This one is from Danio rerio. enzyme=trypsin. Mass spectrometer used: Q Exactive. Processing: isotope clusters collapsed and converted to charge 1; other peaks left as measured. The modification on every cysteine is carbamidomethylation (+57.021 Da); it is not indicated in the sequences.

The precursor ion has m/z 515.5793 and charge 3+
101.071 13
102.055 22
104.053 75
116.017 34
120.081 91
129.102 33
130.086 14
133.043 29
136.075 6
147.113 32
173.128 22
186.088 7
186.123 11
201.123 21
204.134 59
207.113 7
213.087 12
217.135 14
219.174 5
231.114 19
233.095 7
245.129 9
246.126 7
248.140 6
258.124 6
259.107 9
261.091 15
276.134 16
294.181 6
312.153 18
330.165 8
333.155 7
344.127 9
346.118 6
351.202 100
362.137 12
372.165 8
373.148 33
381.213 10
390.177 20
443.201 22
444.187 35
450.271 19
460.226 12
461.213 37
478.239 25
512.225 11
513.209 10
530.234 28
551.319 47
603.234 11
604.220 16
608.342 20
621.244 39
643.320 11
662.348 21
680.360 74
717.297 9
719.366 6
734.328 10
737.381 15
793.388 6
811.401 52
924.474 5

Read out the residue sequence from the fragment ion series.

The neutral mass calculated from the precursor m/z 515.5793 and charge 3+ is 1543.716 Da.

y-ion ladder, read starting at the C-terminus, from H2O plus a proton (19.018):
y1 147.113: +128.095 = K
y2 204.134: +57.021 = G
y3 351.202: +147.068 = F
y4 450.271: +99.069 = V
y5 551.319: +101.048 = T
y6 680.360: +129.041 = E
y7 811.401: +131.041 = M
Step from the final y ion to the whole peptide (MH+): 733.32 = an unresolved gap

From a start of one proton (1.007), the b ions read from the N-terminal end:
b2 276.134: +275.127 = maybe F + Q, or K + M(+15.99); order not shown
b3 390.177: +114.043 = N
b4 461.213: +71.036 = A
b5 621.244: +160.031 = C(+57.02)
b6 734.328: +113.084 = L/I

Together the steps give [275.127]NACLMETVFGK, with each open stretch written as its mass. I and L are not distinguished.

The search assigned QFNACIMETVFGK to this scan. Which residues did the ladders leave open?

275.127 Da is QF, whose residues add up to 275.127.
Total: 1543.716 Da calculated, 1543.716 Da from the precursor.

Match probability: 99%
What each peak is:
* 101.071 = a1
* 102.055 = immonium E
* 104.053 = immonium M
* 120.081 = immonium F
* 129.102 = y1-H2O
* 130.086 = y1-NH3
* 133.043 = immonium C(cam)
* 147.113 = y1
* 173.128 = int. TV-CO
* 186.088 = int. NA
* 186.123 = y2-H2O
* 201.123 = int. TV
* 204.134 = y2
* 217.135 = int. IM-CO
* 233.095 = int. ME-CO
* 245.129 = int. IM
* 248.140 = a2
* 258.124 = b2-H2O
* 259.107 = b2-NH3
* 261.091 = int. ME
* 276.134 = b2
* 312.153 = int. ETV-H2O
* 330.165 = int. ETV
* 333.155 = int. FNA
* 344.127 = int. MET-H2O
* 346.118 = int. NAC
* 351.202 = y3
* 362.137 = int. MET
* 372.165 = b3-H2O
* 373.148 = b3-NH3
* 390.177 = b3
* 443.201 = b4-H2O
* 444.187 = b4-NH3
* 450.271 = y4
* 461.213 = b4
* 551.319 = y5
* 603.234 = b5-H2O
* 604.220 = b5-NH3
* 621.244 = b5
* 662.348 = y6-H2O
* 680.360 = y6
* 717.297 = b6-NH3
* 734.328 = b6
* 793.388 = y7-H2O
* 811.401 = y7